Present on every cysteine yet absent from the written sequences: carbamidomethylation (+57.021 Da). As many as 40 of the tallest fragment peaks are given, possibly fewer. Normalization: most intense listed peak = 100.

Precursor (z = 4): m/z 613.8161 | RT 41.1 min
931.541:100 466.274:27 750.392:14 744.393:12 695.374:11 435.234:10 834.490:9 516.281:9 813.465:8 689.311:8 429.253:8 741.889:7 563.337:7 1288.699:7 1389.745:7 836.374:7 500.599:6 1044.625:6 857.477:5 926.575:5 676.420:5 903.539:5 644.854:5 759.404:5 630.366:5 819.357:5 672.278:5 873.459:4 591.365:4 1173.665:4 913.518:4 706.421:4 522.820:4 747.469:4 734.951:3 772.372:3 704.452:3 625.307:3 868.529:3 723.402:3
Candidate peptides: {"GM(+15.99)NAWLFVQTDEIPSAIKPYR": "99%"}
Theoretical neutral mass: 2451.2257 Da
Labelled peaks: 435.234 y3+, 466.274 y8++, 522.820 y9++, 563.337 y4+, 644.854 y11++, 672.278 b6-NH3+, 676.420 y5+, 689.311 b6+, 695.374 y12++, 747.469 y6+, 750.392 y13-H2O++, 759.404 y13++, 819.357 b7-NH3+, 834.490 y7+, 836.374 b7+, 873.459 y15-H2O++, 913.518 y8-H2O+, 931.541 y8+, 1044.625 y9+, 1173.665 y10+, 1288.699 y11+, 1389.745 y12+

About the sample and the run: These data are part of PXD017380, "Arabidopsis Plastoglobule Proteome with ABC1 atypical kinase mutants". Sample source (organism): Arabidopsis thaliana. Recorded for this sample: strain: Col-0; time: 2.5 weeks growth; medium: soil, 16 hour photoperiod. Digest: trypsin. Acquisition was done on Q Exactive.